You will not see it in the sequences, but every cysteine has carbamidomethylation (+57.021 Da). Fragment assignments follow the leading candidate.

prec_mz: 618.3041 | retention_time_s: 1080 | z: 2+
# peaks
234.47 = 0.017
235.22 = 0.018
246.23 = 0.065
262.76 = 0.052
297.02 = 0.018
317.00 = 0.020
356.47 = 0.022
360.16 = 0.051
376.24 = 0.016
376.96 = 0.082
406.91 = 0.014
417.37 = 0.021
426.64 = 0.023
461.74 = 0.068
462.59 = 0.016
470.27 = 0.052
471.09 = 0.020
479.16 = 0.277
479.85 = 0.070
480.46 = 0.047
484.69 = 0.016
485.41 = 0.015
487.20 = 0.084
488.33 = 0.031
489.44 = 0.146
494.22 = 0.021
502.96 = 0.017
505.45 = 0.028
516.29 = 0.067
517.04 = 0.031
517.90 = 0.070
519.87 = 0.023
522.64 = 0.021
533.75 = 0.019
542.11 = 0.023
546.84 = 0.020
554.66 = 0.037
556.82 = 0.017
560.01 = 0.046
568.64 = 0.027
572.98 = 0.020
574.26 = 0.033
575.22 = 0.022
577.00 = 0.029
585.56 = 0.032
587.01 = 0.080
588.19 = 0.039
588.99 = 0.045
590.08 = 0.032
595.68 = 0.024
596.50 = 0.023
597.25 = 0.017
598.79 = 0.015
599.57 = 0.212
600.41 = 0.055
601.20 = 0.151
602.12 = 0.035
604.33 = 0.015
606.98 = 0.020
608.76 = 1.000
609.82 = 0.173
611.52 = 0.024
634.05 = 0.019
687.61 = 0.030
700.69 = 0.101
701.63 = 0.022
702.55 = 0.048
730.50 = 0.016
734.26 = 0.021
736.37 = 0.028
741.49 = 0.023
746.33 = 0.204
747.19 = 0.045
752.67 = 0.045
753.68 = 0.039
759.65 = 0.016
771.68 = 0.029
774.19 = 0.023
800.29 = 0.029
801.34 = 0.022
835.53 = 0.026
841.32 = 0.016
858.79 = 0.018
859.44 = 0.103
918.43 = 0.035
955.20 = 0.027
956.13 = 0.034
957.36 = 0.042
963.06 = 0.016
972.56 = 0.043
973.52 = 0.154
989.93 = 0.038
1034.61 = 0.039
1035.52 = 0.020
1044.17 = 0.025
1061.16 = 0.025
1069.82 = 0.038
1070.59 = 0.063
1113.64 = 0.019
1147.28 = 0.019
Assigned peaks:
y2 +AR 246.23
y4 +EN 489.44
y6 +EQ 746.33
y7 +L 859.44
y8 +N 973.52
y8++ 487.20
b3 +VYN 376.96
b5-H2O 601.20
b8-H2O 972.56
b5-H2O iso1 602.12
Top hit: VYNLEQENAR (0.99)
PTMs: none
Chemical formula: C52H82N16O19
Calculated monoisotopic mass: 1234.5942 Da
Error: -0.5 ppm
Intensity explained: 20%
Source protein: Cell shape-determining protein MreC (C8U37_101154, A0A2T5IR64)
Location: 94-103
Species: Trichococcus patagoniensis
Neutral mass: 1234.594 Da
Residues whose order the peaks leave open: V1-Y2, E5-Q6, E7-N8, A9-R10

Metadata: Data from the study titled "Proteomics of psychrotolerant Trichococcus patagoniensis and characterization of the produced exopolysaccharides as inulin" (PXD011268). The sample was sourced from Trichococcus patagoniensis. Conditions of this sample: strain: DSM 18806T; material: cells; treatment: growth at 30 °C; extract: French press lysate, in-gel tryptic digest; fraction: gel slice c. The proteins had been digested by trypsin. Acquired on LTQ Orbitrap with CID. Fragment tolerance: 0.5 m/z.